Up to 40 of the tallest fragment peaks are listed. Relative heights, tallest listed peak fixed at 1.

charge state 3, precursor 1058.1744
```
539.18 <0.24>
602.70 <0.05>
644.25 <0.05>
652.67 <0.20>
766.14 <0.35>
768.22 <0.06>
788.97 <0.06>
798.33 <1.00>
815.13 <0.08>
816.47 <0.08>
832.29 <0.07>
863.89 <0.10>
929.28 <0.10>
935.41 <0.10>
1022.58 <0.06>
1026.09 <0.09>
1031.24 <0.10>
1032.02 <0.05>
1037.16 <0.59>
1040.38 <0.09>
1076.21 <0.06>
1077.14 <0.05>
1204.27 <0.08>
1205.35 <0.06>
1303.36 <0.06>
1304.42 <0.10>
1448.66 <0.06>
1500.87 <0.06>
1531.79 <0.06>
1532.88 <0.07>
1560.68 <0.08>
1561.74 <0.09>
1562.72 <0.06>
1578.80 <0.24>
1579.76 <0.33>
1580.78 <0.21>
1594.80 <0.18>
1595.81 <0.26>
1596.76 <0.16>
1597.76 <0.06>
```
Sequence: [TMT6plex]-SGASGPENFQVGSMPPAQQQITSGQM[Oxidation]HR
Reliability: fairly confident
PTMs: a TMT 6/10/11-plex tag on the N-terminus and oxidation on M26; Molecular formula: C129[13C]4H211N40[15N]O45S2; Monoisotopic mass: 3171.5029 Da; Error: -0.5 ppm; Cleavages seen: 8 of 27; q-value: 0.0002; Protein: Talin-1 (TLN1, Q9Y490); Species: Homo sapiens; Observed mass: 3171.501 Da
Peaks accounted for:
- y5, 644.25
- y7, 832.29
- y14, 1594.80
- y14++, 798.33
- y15++, 863.89
- y17++, 935.41
- b8, 929.28
- b9, 1076.21
- b10, 1204.27
- b10++, 602.70
- b11, 1303.36
- b14, 1578.80
- y14-H2O++, 788.97
- b14-H2O, 1560.68
- y19-NH3++ or y19-H2O++, 1040.38
- b9 iso1, 1077.14
- b10 iso1, 1205.35
- b14-H2O iso1, 1561.74

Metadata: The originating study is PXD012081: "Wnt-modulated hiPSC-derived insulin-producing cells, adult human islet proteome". The sample derives from Homo sapiens. Conditions of this sample: run type: fraction series; material: hiPSC-derived pancreatic endocrine cells and adult pancreatic islets (mixed in TMT pool); extract: basic pH reversed-phase peptide fraction. Protein digestion was performed with trypsin. Instrument: Orbitrap Fusion; fragmentation: CID. Fragments were measured at unit resolution, so match them within 0.5 m/z.